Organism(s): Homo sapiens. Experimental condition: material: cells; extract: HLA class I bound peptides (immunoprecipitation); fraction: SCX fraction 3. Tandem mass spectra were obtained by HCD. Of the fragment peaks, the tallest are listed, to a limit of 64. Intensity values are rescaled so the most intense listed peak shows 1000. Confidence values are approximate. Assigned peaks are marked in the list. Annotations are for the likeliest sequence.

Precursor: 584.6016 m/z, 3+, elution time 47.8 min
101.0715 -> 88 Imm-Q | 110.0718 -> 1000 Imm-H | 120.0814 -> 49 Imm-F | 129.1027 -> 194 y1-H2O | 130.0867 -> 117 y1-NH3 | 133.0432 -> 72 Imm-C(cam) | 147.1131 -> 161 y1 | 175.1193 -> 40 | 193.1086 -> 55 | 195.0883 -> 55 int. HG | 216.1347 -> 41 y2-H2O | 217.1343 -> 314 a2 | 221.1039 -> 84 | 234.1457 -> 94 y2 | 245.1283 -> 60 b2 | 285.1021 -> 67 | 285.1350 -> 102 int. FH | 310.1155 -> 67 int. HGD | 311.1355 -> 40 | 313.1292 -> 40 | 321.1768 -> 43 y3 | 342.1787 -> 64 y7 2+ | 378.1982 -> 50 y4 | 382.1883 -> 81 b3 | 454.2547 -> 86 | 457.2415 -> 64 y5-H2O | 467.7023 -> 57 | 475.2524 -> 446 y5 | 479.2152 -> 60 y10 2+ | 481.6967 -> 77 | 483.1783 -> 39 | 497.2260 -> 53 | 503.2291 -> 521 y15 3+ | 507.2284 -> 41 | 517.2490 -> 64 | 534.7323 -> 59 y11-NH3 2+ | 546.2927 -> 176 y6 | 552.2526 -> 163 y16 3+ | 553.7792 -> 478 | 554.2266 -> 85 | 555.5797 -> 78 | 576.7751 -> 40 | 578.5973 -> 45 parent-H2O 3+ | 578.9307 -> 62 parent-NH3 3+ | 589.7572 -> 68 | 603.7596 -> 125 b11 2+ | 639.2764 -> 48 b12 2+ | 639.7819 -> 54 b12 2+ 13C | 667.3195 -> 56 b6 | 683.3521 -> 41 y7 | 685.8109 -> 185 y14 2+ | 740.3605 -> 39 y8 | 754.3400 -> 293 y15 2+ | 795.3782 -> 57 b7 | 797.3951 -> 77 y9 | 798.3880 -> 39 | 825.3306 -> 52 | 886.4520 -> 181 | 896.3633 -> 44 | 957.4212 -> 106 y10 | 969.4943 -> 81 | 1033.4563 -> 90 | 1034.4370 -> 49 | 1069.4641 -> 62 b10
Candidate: PFHGDIQC(+57.02)GGHAPGSSK
Posterior probability: 99%
Modified residues: carbamidomethylation on C8
Molecular formula: C74H110N24O24S
Mass error: -0.9 ppm
Measured neutral mass: 1750.783 Da
Order taken from the database: G4-I6